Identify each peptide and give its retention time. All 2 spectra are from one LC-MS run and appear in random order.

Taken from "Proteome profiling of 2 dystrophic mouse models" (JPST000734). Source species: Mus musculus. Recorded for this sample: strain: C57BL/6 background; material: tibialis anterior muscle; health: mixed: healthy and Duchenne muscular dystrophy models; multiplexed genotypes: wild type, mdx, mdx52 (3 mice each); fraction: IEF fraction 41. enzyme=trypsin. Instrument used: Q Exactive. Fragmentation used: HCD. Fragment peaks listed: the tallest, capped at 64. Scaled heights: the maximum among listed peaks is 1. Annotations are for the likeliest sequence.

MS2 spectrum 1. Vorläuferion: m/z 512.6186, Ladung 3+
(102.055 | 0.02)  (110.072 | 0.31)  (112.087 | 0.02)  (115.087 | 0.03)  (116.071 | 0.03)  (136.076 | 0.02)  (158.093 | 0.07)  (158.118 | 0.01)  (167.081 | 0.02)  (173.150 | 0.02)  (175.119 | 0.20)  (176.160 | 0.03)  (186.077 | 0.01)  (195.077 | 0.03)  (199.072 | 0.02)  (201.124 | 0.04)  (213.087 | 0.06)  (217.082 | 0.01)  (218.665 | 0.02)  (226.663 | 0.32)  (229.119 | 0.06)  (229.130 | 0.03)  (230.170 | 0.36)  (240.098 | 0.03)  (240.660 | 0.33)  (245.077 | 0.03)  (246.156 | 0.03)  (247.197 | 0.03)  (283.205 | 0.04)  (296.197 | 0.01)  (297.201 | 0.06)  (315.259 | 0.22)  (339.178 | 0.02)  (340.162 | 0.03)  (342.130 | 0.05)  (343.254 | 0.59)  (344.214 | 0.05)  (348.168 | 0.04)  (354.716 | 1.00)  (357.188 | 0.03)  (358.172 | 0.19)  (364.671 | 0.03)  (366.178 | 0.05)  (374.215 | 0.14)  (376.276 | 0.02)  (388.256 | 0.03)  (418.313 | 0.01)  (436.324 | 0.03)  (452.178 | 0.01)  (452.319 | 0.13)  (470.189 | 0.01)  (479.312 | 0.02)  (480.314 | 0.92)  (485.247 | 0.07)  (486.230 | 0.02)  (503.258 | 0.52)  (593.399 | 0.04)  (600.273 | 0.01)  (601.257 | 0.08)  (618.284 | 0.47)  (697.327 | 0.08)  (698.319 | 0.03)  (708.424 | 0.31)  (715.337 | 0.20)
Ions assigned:
E immonium	102.055
H immonium	110.072
R-NH3 immonium	112.087
y(1)-NH3+	158.093
y(1)+	175.119
int ID-CO	201.124
int PN(deam)	213.087
int N(deam)E-CO	217.082
int ID	229.119
y(2)-NH3+	229.130
intact tag	230.170
b(2)++	240.660
int N(deam)E	245.077
y(2)+	246.156
b(3)++	297.201
a(1)+	315.259
int PN(deam)E	342.130
b(1)+	343.254
b(4)++	354.716
y(3)-NH3+	357.188
y(6)++	358.172
int HID	366.178
y(3)+	374.215
a(2)+	452.319
int PN(deam)EQ	470.189
b(2)+	480.314
y(4)-H2O+	485.247
y(4)-NH3+	486.230
y(4)+	503.258
b(3)+	593.399
y(5)-H2O+	600.273
y(5)-NH3+	601.257
y(5)+	618.284
y(6)-H2O+	697.327
b(4)+	708.424
y(6)+	715.337
First choice: (tmt)-IHIDLPN(deam)EQAR
P(correct): 0.99
Recorded at 41.9 min

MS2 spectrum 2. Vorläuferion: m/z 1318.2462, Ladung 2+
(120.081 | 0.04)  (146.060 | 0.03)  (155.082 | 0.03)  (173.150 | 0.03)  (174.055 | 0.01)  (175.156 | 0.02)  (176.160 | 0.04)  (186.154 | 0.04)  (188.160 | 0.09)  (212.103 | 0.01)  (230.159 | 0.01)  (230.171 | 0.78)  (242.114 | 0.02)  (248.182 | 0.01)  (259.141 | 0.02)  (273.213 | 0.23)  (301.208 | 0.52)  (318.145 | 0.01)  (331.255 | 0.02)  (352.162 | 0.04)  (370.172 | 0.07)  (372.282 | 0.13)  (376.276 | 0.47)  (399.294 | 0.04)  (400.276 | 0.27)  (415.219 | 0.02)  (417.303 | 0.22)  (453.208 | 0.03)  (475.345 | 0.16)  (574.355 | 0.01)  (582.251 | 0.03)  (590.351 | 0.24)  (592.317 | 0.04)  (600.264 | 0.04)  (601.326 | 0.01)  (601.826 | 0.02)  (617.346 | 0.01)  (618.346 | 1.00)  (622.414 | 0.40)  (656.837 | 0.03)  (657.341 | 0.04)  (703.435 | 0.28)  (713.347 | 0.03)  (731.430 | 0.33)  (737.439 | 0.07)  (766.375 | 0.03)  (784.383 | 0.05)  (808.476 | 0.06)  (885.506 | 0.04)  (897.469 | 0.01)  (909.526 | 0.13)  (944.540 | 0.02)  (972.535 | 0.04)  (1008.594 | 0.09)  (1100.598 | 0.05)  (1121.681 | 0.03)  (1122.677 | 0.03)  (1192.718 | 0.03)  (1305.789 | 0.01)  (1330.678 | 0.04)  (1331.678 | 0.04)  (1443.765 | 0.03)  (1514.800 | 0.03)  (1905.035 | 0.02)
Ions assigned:
F immonium	120.081
int PG	155.082
intact tag	230.171
int PGS	242.114
a(1)+	273.213
b(1)+	301.208
int VW(diox)	318.145
int PGSQ	370.172
a(2)+	372.282
y(1)+	376.276
b(2)+	400.276
int TELA	415.219
y(2)+	475.345
a(3)+	590.351
int PGSQTE	600.264
b(3)+	618.346
y(3)+	622.414
a(4)+	703.435
b(4)+	731.430
y(4)+	737.439
y(5)+	808.476
b(6)+	885.506
y(6)+	909.526
a(7)+	944.540
b(7)+	972.535
y(7)+	1008.594
b(8)+	1100.598
y(8)+	1121.681
y(8)+ iso1	1122.677
y(9)+	1192.718
y(10)+	1305.789
b(10)+	1330.678
b(10)+ iso1	1331.678
b(11)+	1443.765
b(12)+	1514.800
y(16)+	1905.035
First choice: (tmt)-AVW(diox)LPGSQTELAIVTADFVK(tmt)
P(correct): 0.90
Recorded at 60.1 min